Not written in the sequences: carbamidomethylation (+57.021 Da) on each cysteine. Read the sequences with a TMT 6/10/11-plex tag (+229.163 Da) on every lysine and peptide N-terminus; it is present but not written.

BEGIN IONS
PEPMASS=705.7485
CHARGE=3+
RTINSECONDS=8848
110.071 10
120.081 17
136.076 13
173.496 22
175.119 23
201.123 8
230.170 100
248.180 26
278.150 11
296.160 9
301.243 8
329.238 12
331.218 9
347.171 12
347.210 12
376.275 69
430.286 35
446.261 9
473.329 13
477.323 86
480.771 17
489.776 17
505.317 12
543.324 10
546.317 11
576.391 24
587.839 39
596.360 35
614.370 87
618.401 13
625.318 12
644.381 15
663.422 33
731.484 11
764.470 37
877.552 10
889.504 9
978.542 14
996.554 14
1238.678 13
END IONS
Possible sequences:
1) TVPSPPTSLEITSVTK | 0.99
Mods: only the fixed ones
Theoretical neutral mass: 2114.2240 Da
Explained intensity: 65%
Backbone bonds with an ion: 10 of 15
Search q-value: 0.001
Precursor neutral mass: 2114.224 Da
Specificity: one end was not made by the enzyme
Order not fixed by the main ion series: P3-S4, P5-S8, L9-E10
Peak assignments:
* 201.123 = int SL
* 230.170 = tag ion
* 278.150 = int PPT-H2O
* 296.160 = int PPT
* 331.218 = b1
* 376.275 = y1
* 430.286 = b2
* 477.323 = y2
* 576.391 = y3
* 596.360 = b4-H2O
* 614.370 = b4
* 625.318 = int PPTSLE
* 663.422 = y4
* 764.470 = y5
* 877.552 = y6
* 978.542 = b8-H2O
* 996.554 = b8
* 1238.678 = b10

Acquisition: The biological material was derived from Sus scrofa domesticus. Proteins were cut into peptides with trypsin. Measured on Orbitrap Fusion (HCD).